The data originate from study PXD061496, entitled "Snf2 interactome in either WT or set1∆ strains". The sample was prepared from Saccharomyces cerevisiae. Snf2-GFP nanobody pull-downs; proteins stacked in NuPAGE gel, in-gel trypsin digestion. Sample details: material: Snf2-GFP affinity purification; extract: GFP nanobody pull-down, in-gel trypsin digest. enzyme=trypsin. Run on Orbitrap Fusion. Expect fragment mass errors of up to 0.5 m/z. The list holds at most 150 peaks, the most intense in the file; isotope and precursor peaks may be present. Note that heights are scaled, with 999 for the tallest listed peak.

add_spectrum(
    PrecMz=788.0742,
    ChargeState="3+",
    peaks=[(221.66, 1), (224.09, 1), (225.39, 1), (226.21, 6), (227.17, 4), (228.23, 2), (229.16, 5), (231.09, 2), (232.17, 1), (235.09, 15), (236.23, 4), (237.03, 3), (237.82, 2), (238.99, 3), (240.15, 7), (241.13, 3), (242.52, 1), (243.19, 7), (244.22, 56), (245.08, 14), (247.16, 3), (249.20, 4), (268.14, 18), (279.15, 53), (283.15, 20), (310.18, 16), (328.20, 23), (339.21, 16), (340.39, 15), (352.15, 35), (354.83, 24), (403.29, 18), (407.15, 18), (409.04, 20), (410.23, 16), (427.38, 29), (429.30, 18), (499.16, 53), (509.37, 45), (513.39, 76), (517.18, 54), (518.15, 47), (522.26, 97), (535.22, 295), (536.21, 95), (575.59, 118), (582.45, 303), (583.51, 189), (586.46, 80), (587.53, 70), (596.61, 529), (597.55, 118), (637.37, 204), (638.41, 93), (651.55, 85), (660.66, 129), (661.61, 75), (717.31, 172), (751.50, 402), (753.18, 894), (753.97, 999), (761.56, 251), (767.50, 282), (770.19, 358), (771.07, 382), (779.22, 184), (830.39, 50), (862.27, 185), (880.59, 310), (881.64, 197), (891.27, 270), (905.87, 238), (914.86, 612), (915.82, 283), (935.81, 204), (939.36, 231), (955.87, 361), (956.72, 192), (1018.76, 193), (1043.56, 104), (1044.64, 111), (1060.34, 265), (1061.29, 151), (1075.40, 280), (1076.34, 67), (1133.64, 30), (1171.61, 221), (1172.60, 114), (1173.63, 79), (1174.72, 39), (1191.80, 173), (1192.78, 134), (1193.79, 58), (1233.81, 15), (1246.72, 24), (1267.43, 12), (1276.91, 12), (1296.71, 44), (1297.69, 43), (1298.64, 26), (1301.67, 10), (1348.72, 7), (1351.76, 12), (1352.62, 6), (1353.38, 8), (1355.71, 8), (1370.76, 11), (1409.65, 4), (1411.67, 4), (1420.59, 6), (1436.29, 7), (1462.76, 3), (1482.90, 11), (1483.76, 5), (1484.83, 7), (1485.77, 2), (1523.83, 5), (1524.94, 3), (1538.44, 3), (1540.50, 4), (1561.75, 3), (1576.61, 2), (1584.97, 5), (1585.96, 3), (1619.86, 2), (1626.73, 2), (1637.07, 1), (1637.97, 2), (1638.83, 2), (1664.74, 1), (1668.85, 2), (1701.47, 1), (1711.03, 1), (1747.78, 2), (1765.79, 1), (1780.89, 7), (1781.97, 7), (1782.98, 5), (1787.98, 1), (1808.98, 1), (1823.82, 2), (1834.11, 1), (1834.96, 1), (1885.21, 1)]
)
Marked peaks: y2 = 244.22, y5 = 582.45, y8 = 880.59, y11 = 1191.80, y11^2 = 596.61, y12^2 = 660.66, y17^2 = 914.86, b5 = 535.22, b8 = 830.39, b10 = 1043.56, b10^2 = 522.26, b11 = 1171.61, b11^2 = 586.46, b15^2 = 770.19, b17^2 = 891.27, b18^2 = 939.36, b20^2 = 1060.34, y12-H2O^2 = 651.55, y17-H2O^2 = 905.87, b5-H2O = 517.18, b15-H2O^2 = 761.56, b5+i = 536.21, y8+i = 881.64, b11+i = 1172.60, y11+i = 1192.78
Candidate sequences:
* (fo)-SM(ox)SGQPPTNVQPTIGQLPQLPK 0.20
* SM(ox)S(fo)GQPPTNVQPTIGQLPQLPK 0.10
* S(fo)M(ox)SGQPPTNVQPTIGQLPQLPK 0.05
The peaks do not settle the modification site.
Neutral mass: 2361.201 Da